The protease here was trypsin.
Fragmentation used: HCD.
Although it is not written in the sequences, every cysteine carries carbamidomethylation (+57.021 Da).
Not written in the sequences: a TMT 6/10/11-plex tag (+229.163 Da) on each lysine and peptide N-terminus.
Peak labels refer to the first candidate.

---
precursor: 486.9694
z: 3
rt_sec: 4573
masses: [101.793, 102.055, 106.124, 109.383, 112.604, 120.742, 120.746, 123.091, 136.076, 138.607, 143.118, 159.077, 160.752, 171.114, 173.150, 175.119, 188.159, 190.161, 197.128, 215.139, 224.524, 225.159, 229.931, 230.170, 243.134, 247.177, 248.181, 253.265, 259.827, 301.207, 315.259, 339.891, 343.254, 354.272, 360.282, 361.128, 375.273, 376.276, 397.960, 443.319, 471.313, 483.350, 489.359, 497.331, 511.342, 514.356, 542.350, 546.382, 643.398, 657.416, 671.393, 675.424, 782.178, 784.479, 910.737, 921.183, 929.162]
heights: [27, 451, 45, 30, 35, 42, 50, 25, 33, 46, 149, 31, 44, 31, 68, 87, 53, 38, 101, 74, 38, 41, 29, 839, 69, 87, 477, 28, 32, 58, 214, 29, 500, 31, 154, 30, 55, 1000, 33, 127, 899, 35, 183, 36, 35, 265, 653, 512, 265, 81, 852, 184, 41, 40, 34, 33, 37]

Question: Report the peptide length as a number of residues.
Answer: Peptide length = 9 residues.

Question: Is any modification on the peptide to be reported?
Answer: Nope.

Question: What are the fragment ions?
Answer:
- 102.055: imm E
- 143.118: GL-CO internal
- 171.114: GL internal
- 215.139: EI-CO internal
- 230.170: intact tag
- 243.134: EI internal
- 315.259: a1+
- 343.254: b1+
- 376.276: y1+
- 443.319: a2+
- 471.313: b2+
- 489.359: y2+
- 514.356: a3+
- 542.350: b3+
- 546.382: y3+
- 643.398: a4+
- 657.416: y4-H2O+
- 671.393: b4+
- 675.424: y4+
- 784.479: b5+

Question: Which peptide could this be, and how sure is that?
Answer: LQAEIEGLK
Probability correct: 99%
Runners-up: none

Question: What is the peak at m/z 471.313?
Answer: Identity of m/z 471.313: b2+ - the first 2 residues (LQ), charge 1+.

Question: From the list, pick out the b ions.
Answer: b1, b2, b3, b4 and b5.

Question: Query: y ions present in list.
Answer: y1, y2, y3 and y4.

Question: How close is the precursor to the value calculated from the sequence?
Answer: The calculated m/z is 486.9693, so the error is +0.3 ppm.